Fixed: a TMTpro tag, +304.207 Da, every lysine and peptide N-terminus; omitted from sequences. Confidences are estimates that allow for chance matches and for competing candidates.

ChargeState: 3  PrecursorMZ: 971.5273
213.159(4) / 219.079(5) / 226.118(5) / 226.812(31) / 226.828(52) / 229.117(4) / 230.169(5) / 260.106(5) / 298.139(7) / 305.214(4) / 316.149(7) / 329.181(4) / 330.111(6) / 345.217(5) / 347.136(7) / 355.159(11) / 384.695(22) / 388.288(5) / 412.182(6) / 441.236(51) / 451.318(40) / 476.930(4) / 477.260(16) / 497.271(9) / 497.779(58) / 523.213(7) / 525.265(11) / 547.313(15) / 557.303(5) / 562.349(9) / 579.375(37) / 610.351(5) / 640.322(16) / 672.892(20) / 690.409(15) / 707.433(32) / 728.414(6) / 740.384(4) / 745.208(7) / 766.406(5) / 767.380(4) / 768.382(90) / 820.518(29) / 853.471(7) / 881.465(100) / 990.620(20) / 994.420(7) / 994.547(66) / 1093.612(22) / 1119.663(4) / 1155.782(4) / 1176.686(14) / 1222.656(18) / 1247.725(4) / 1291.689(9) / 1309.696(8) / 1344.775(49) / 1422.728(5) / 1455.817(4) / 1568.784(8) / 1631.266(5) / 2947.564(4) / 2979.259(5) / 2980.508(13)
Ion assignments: int. IV (213.159), int. SM (219.079), int. QP (226.118), int. VE (229.117), int. MQ (260.106), int. VES-H2O (298.139), cleaved tag (305.214), int. VES (316.149), int. SMQ (347.136), int. PAGE (355.159), int. PAGEG (412.182), y1 (451.318), b2 (477.260), int. PAGEGL (525.265), y2-NH3 (562.349), y2 (579.375), b3 (640.322), y10++ (672.892), y3-NH3 (690.409), y3 (707.433), a4 (740.384), b4 (768.382), y4 (820.518), a5 (853.471), b5 (881.465), y6 (990.620), b6 (994.547), b7 (1093.612), y7 (1119.663), y8 (1176.686), b8 (1222.656), y9 (1247.725), b9-H2O (1291.689), b9 (1309.696), y10 (1344.775), b10-H2O (1422.728), y11-NH3 (1455.817), b11 (1568.784)
Possible identities:
- GDYQIIVESMQPAGEGLLQQK | 99%
Modified residues: only the fixed ones
Monoisotopic mass: 2911.5610 Da
Mass error: -0.3 ppm
Backbone bonds with an ion: 17 of 20
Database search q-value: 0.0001
Order not fixed by the main ion series: G1-D2, M10-Q11, G16-L17

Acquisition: Proteins were digested with trypsin. Note that the instrument was Orbitrap Fusion Lumos.